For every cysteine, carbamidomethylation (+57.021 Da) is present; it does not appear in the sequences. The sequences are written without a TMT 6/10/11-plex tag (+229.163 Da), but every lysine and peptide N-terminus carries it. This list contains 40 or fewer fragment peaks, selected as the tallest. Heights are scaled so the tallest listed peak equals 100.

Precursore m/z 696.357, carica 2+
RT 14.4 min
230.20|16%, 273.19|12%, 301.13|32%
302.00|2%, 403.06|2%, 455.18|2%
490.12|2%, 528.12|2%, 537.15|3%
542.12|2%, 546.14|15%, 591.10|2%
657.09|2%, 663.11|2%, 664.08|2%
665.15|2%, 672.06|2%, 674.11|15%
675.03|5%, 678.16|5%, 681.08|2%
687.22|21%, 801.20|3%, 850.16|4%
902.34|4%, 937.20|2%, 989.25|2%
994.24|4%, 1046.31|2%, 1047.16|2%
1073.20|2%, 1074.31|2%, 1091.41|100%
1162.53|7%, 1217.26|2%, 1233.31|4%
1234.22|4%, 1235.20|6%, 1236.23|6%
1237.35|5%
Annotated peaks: y(5)+ = 403.06, y(6)+ = 490.12, y(7)+ = 591.10, y(10)+ = 850.16, y(11)+ = 937.20, y(12)+ = 994.24, y(13)+ = 1091.41, y(13)++ = 546.14, b(1)+ = 301.13, b(3)+ = 455.18, b(4)+ = 542.12, b(7)+ = 801.20, b(8)+ = 902.34, b(9)+ = 989.25, b(10)+ = 1046.31, b(13)+ = 1217.26, y(8)-H2O+ = 674.11, y(13)-H2O+ = 1073.20, y(13)-H2O++ = 537.15, a(1)+ = 273.19, precursor-H2O++ = 687.22, b(10)+ isotope = 1047.16
Leading candidate: APGSGTTTSGGGGR (99%)
PTMs: only the fixed ones
Chemical formula: C52[13C]4H95N18[15N]O22
Monoisotopic mass: 1390.7004 Da
Source protein: Protocadherin-16 (Dchs1, E9PVD3)
Location: 2869-2882
Protein's organism: Mus musculus
Measured neutral mass: 1390.699 Da
Residues the ladder does not order: G5-T7

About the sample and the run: The sample derives from Mus musculus. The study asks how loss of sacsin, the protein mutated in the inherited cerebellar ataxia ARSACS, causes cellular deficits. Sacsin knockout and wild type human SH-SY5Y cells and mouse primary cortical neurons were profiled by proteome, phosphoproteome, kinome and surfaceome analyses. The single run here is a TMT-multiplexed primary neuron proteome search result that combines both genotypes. Proteolysis: trypsin. The peptide ions were fragmented by CID. Fragment masses are of low resolution, good to about 0.5 m/z.